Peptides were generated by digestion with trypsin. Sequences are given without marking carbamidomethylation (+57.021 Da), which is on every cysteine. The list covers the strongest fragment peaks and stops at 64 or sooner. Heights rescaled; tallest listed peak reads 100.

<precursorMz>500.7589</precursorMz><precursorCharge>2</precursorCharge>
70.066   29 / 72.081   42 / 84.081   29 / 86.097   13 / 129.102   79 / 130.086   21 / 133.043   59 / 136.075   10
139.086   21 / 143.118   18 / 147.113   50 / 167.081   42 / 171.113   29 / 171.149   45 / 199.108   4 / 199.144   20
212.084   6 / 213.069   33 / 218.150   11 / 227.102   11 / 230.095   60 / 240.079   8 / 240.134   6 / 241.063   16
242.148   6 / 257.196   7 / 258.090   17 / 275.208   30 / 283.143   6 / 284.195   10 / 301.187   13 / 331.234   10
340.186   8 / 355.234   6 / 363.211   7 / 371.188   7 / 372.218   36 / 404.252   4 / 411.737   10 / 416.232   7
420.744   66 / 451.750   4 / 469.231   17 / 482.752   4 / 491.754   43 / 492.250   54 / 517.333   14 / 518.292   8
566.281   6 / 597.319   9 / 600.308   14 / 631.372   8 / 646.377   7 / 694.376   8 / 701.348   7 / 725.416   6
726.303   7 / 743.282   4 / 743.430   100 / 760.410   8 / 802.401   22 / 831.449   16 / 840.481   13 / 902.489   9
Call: CPPELEKK [near certain, 99%]
Molecular formula: C43H73N11O14S | Monoisotopic mass: 999.5059 Da | Error: -2.7 ppm | Intensity explained: 64% | Bond coverage: 7 of 7 | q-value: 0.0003 | Species: Homo sapiens | Neutral mass: 999.503 Da
Assigned peaks: y(6) at 743.430, y(1)-H2O at 129.102, y(7)++ at 420.744, a(2) at 230.095, a(1) at 133.043, p-NH3++ at 492.250, y(1) at 147.113, p-H2O++ at 491.754, y(6)++ at 372.218, y(2) at 275.208, immonium P at 70.066, immonium K-NH3 at 84.081, y(1)-NH3 at 130.086, int PELE at 469.231, b(2) at 258.090, y(4) at 517.333, immonium L/I at 86.097, y(7) at 840.481, int PE at 227.102, y(7)-H2O++ at 411.737, int PELEK at 597.319, int PEL at 340.186, int PPELEK at 694.376, b(2)-H2O at 240.079, y(2)-H2O at 257.196, y(6)-H2O++ at 363.211, y(5) at 646.377, int PPELE at 566.281, y(6)-H2O at 725.416, y(3) at 404.252, int PE-CO at 199.108